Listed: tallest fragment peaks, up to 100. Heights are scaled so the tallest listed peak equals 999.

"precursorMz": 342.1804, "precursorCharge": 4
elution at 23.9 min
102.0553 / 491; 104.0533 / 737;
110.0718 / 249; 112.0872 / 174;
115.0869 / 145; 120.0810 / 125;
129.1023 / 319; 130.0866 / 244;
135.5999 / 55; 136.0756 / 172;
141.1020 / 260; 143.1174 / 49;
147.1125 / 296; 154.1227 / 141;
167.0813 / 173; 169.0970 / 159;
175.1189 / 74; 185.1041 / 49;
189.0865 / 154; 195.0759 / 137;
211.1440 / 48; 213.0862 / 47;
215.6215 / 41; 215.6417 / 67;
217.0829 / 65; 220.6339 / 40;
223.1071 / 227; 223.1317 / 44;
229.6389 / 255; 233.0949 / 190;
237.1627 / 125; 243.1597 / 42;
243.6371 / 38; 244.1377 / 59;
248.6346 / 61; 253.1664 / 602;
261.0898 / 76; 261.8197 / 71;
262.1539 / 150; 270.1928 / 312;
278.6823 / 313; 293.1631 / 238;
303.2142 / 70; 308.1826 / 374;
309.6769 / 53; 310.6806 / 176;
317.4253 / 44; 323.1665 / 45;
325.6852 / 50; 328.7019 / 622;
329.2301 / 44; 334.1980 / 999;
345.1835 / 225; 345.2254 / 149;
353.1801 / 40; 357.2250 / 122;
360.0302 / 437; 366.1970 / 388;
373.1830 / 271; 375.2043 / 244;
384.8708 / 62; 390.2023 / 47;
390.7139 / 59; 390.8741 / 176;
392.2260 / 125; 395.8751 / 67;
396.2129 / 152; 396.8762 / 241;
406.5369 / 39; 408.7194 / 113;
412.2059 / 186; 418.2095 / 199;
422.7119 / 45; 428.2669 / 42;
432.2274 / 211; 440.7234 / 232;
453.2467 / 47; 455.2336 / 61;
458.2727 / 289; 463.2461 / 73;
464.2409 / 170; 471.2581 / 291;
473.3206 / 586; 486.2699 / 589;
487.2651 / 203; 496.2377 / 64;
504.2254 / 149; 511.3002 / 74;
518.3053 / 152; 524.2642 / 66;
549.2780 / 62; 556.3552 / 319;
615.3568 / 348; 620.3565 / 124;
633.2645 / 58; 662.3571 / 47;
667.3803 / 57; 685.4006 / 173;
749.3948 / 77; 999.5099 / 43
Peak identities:
102.0553: immonium E
104.0533: immonium M
112.0872: immonium R-17
129.1023: y1-18
130.0866: y1-17
135.5999: b2^2
147.1125: y1
237.1627: y4^2
243.6371: b4^2
253.1664: b2-17
270.1928: b2
278.6823: y5-64^2
303.2142: y2
310.6806: y5^2
329.2301: a3
357.2250: b3
366.1970: y6-18^2
373.1830: internal RSE
375.2043: y6^2
418.2095: y10^3
440.7234: y7^2
458.2727: a4
473.3206: y4
486.2699: b4
496.2377: y8-18^2
504.2254: internal RSEM
556.3552: y5-64
620.3565: y5
685.4006: y6-64
749.3948: y6
ID: LRSEMEM[Oxidation]GLRK, probability 99%
Mods: oxidation on M7 | Molecular formula: C55H100N18O18S2 | Calculated monoisotopic mass: 1364.6904 Da | Error: +1.5 ppm | Intensity explained: 44% | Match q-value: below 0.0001 | Source protein: Hexokinase-1 (Hk1, P17710) | Protein positions: 547-557 | Measured neutral mass: 1364.692 Da | Stretches of unproven order: G8-L9

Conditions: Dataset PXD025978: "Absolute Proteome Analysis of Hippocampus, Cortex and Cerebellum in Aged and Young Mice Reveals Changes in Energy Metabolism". Biological source: Mus musculus. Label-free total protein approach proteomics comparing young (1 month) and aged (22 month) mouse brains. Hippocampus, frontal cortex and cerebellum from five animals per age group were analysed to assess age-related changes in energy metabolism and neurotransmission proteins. Sample details: strain: C57BL/10J; extract: SDS lysate, MED FASP LysC and trypsin digest. Cleavage enzyme: trypsin. Instrument: Q Exactive HF, HCD.